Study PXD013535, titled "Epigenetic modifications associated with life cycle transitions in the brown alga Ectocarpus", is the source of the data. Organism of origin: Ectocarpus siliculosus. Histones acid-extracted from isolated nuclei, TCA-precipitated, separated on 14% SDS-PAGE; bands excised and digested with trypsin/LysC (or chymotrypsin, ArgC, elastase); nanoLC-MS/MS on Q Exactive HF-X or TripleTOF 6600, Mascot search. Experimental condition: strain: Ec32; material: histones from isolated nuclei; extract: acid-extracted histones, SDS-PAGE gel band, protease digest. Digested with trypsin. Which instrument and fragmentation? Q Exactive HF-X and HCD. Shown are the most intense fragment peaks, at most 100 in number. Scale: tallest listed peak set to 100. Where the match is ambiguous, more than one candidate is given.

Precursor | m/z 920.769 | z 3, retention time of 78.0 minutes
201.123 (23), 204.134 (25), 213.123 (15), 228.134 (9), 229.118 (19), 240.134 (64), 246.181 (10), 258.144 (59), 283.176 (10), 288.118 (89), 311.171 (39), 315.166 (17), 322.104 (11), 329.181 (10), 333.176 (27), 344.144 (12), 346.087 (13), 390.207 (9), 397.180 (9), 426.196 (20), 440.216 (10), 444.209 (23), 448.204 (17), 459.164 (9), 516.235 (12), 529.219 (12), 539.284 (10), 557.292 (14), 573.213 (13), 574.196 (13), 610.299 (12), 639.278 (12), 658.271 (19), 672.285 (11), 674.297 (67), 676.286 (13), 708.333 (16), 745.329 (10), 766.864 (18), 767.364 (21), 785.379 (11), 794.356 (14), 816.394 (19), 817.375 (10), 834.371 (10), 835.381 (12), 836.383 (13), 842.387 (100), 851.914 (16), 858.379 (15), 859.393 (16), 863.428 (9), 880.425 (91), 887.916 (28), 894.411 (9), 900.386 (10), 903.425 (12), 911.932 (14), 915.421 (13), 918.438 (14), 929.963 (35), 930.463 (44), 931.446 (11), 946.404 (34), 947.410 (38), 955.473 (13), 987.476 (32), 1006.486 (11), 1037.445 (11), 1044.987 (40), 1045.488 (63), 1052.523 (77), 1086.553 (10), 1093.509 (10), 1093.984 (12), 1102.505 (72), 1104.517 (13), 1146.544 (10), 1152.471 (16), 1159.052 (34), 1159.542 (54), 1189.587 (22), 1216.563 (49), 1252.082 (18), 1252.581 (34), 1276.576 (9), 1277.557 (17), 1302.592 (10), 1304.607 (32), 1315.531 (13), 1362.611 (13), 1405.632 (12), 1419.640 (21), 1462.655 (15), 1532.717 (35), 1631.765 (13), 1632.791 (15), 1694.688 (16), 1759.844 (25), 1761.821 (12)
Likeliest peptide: GVTADLDDDVGAVLDDHPLPAPEDEGK, 99%
Formula: C117H182N30O47; Matched intensity: 67%; Backbone bonds with an ion: 23 of 26; Neutral mass: 2759.285 Da; Residues whose order the peaks leave open: G1-V2, P22-E23, G26-K27
Fragment ions:
y2 +GK 204.13
y3 +E 333.18
y4 +D 448.20
y6 +PE 674.30
y7 +A 745.33
y8 +P 842.39
y9 +L 955.47
y10 +P 1052.52
y11 +H 1189.59
y12 +D 1304.61
y13 +D 1419.64
y14 +L 1532.72
y14^2 766.86
y15^2 +V 816.39
y16^2 +A 851.91
y17 +G 1759.84
y17^2 880.43
y18^2 +V 929.96
y19^2 +D 987.48
y20^2 +D 1044.99
y21^2 +D 1102.51
y22^2 +L 1159.05
y23^2 +D 1216.56
y24^2 +A 1252.08
y25^2 +T 1302.59
b3 +GVT 258.14
b4 +A 329.18
b5 +D 444.21
b6 +L 557.29
y3-H2O 315.17
y21-H2O^2 1093.51
y21-NH3^2 1093.98
b3-H2O 240.13
b4-H2O 311.17
b5-H2O 426.20
b6-H2O 539.28
b18-H2O^2 894.41
VT internal 201.12
VGA internal 228.13
DL internal 229.12
TAD internal 288.12
DLD internal 344.14
DDD internal 346.09
y14^2 iso1 767.36
y18^2 iso1 930.46
y20^2 iso1 1045.49
y24^2 iso1 1252.58